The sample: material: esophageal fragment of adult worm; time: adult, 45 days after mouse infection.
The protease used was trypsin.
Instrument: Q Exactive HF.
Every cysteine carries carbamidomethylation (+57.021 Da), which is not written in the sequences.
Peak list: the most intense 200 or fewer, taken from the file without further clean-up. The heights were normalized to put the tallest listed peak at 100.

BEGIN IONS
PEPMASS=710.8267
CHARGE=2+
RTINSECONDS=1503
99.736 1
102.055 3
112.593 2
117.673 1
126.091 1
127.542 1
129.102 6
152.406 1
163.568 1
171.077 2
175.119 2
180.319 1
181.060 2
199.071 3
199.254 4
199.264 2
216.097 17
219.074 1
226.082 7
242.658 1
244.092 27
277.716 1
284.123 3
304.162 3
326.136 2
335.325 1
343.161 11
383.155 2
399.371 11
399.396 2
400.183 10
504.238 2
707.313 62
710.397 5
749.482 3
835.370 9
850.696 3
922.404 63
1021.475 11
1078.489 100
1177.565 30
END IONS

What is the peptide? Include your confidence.
1. NEVGVSQPCSTSR: almost certain, 99%

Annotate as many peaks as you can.
175.119 y1 | 707.313 y6 | 835.370 y7 | 922.404 y8 | 1021.475 y9 | 1078.489 y10 | 1177.565 y11 | 244.092 b2 | 343.161 b3 | 400.183 b4 | 226.082 b2-H2O | 326.136 b3-NH3 | 383.155 b4-NH3 | 216.097 a2 | 102.055 immonium E